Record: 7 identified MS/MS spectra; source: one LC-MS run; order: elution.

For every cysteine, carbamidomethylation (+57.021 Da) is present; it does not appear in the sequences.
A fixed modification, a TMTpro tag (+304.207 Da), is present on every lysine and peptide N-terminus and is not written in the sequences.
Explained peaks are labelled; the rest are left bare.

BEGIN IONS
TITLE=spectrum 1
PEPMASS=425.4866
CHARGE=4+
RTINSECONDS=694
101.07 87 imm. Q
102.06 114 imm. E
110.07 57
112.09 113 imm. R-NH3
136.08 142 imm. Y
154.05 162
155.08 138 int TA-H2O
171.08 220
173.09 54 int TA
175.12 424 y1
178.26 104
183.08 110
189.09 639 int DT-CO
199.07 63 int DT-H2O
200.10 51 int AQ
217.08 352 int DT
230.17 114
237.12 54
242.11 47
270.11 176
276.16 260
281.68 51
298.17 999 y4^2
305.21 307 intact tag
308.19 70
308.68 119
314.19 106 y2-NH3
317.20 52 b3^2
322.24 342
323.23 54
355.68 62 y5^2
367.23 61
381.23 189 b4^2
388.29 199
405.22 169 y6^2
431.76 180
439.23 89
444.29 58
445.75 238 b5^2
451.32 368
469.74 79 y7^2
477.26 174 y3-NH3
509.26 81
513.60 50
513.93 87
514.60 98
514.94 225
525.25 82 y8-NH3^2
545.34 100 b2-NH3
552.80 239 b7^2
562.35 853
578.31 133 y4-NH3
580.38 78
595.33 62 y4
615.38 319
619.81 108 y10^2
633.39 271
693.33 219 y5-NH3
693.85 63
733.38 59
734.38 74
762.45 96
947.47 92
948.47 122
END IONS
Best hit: RTAQEVDTYRR 0.99
Elemental formula: C65[13C]7H120N22[15N]2O23 | Error: +2.3 ppm | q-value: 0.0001

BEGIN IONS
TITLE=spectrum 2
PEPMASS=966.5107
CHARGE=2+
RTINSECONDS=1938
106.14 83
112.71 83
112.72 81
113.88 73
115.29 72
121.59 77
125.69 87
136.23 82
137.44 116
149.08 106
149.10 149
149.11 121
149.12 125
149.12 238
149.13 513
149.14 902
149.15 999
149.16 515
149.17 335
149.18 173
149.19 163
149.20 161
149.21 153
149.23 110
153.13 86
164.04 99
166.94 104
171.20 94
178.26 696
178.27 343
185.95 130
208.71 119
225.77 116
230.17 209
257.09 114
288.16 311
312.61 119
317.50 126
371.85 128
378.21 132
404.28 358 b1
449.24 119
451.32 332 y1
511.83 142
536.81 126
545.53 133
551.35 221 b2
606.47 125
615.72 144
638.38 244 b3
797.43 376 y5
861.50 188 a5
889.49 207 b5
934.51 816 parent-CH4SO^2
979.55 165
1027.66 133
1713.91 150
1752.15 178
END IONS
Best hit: VFSHNM(ox)VGSSDK 0.90
Elemental formula: C71[13C]14H136N18[15N]4O26S | Error: +0.0 ppm | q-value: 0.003

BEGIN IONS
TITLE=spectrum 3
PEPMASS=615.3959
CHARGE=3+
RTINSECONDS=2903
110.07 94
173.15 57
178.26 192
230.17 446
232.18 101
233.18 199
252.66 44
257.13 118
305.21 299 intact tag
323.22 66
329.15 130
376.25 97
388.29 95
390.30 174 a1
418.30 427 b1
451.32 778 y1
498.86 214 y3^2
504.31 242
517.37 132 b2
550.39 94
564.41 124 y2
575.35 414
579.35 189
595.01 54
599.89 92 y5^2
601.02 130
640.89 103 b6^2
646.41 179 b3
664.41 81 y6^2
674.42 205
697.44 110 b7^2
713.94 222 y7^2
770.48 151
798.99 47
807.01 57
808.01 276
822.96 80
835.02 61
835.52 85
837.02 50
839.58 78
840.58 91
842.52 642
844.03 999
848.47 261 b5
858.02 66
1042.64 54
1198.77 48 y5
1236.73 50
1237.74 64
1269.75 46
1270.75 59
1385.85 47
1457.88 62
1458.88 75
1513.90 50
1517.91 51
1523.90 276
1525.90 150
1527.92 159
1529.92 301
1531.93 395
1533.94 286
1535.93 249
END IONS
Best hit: IVESDKLK 0.99
Elemental formula: C65[13C]21H149N13[15N]6O23 | Error: +3.2 ppm | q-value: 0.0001

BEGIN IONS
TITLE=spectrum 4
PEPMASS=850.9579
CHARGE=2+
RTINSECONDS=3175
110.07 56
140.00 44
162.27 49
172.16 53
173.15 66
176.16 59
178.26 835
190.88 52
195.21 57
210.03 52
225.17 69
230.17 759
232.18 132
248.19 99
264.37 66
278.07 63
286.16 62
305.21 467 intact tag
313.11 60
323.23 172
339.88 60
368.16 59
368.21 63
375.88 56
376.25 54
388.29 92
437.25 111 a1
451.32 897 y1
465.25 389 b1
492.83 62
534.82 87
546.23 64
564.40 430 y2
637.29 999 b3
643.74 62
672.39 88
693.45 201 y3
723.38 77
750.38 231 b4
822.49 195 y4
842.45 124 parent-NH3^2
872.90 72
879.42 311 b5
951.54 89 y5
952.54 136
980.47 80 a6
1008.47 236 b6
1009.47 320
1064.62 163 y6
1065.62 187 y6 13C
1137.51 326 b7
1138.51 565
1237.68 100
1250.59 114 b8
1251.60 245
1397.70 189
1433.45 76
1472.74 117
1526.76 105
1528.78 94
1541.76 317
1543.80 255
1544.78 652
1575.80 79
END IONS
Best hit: CGDLEEELK 0.99
Elemental formula: C60[13C]14H123N13[15N]4O25S | Error: +3.8 ppm | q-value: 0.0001

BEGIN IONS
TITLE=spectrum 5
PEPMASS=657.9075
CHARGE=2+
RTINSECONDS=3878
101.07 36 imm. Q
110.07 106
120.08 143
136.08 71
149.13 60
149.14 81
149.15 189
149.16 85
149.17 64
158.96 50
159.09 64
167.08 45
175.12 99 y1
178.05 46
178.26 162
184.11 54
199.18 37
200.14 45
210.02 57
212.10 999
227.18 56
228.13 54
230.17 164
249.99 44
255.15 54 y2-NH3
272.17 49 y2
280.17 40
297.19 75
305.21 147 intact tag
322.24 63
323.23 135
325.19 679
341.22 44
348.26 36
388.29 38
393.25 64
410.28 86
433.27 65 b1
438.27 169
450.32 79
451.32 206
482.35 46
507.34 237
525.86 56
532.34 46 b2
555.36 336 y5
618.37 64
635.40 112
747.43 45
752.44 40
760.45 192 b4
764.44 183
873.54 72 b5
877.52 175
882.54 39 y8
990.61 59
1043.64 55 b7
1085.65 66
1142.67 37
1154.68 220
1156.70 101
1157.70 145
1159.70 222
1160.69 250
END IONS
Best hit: QVLDLVAPR 0.90
Elemental formula: C53[13C]7H104N14[15N]2O16 | Error: +1.0 ppm | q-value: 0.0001

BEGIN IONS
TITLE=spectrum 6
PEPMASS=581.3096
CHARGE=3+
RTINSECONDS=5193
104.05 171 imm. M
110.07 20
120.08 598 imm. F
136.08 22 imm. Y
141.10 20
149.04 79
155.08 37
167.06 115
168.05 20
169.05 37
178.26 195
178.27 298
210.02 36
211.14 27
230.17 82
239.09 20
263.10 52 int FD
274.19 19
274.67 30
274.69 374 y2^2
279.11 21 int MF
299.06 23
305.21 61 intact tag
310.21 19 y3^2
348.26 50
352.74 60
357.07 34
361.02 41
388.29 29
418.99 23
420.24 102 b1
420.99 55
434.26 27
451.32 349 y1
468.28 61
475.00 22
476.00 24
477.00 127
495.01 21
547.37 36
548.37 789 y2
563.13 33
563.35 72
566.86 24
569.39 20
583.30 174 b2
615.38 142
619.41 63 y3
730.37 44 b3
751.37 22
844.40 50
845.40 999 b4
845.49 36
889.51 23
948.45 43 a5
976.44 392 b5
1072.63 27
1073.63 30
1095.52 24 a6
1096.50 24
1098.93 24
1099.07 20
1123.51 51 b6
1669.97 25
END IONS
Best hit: DYFDMFAPK 0.99
Elemental formula: C70[13C]14H122N12[15N]4O21S | Error: +1.6 ppm | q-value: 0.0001

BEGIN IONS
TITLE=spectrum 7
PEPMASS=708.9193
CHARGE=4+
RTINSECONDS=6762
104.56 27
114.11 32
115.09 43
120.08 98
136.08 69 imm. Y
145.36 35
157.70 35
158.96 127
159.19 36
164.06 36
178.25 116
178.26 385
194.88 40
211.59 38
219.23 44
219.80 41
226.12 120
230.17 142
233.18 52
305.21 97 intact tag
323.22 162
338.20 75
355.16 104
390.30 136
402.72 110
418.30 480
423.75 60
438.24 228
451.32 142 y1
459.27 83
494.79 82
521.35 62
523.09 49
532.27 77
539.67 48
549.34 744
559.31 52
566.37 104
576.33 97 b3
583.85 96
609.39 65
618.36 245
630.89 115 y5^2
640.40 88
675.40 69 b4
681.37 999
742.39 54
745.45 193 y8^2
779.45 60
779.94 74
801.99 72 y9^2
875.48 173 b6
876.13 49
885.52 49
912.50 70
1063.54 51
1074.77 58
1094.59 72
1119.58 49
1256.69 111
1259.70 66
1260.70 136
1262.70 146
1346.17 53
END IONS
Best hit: EAAVEALELLGATYVDKK 0.90
Elemental formula: C110[13C]21H217N23[15N]6O38 | Error: +0.5 ppm | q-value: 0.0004

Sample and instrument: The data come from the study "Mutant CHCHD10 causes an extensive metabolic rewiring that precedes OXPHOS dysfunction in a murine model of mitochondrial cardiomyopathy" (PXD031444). The sample was taken from Mus musculus. Sample conditions: material: heart. Proteolysis: trypsin. Instrument: Orbitrap Fusion Lumos (fragmentation by HCD).